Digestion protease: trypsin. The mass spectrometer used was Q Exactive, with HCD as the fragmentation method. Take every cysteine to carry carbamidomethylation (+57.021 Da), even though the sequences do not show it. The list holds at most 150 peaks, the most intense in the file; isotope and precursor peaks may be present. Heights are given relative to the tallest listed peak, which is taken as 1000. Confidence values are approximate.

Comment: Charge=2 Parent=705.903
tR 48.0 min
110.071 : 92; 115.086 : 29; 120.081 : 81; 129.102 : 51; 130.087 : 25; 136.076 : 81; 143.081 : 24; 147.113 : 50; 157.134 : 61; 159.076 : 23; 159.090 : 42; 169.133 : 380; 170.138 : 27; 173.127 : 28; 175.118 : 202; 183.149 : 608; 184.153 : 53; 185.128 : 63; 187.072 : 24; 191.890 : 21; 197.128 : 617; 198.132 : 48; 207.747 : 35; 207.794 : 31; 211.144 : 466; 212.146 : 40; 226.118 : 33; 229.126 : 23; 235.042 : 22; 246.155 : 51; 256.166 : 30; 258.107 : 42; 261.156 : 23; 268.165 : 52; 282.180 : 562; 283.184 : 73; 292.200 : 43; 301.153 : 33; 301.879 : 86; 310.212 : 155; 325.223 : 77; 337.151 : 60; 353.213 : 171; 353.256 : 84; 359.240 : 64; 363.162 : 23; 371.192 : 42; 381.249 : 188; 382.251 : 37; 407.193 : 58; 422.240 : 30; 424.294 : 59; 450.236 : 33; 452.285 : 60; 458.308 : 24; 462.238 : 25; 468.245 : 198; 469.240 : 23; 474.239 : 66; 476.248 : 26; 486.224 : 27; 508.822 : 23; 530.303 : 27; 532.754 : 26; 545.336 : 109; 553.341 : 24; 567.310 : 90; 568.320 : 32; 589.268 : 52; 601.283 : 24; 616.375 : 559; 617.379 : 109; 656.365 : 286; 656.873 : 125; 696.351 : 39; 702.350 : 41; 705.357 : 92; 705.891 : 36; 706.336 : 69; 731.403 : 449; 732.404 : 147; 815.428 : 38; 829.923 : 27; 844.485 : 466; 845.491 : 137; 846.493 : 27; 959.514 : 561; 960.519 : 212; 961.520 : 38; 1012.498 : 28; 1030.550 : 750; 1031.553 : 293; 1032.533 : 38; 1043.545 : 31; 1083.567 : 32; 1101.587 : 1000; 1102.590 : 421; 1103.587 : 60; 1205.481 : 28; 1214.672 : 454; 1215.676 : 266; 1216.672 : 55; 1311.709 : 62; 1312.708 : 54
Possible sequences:
- VPLAADIDASVIAR | 99%
Calculated mass: 1409.7878 Da
Backbone bonds with an ion: 13 of 13
Residues whose order the peaks leave open: none
Matched peaks:
1101.587  y11
1030.550  y10
197.128  b2
183.149  PL-CO internal
282.180  PLA internal
959.514  y9
616.375  y6
211.144  PL internal
844.485  y8
1214.672  y12
731.403  y7
1102.590  y11 iso1
169.133  a2
1031.553  y10 iso1
656.365  y13(2+)
1215.676  y12 iso1
960.519  y9 iso1
175.118  y1
468.245  PLAAD internal
381.249  b4
310.212  b3
732.404  y7 iso1
845.491  y8 iso1
617.379  y6 iso1
545.336  y5
567.310  b6
353.256  a4
283.184  PLA internal iso1
359.240  y3
185.128  LA internal
157.134  LA-CO internal
452.285  b5
1103.587  y11 iso2
424.294  a5
1216.672  y12 iso2
184.153  PL-CO internal iso1
246.155  y2
198.132  b2 iso1
292.200  b3-H2O
258.107  AAD internal
371.192  LAAD internal
212.146  PL internal iso1
961.520  y9 iso2
382.251  b4 iso1
1083.567  y11-H2O
256.166  LAA internal
115.086  AA-CO internal
846.493  y8 iso2
170.138  a2 iso1
143.081  AA internal
187.072  AD internal
458.308  y4
159.076  AS internal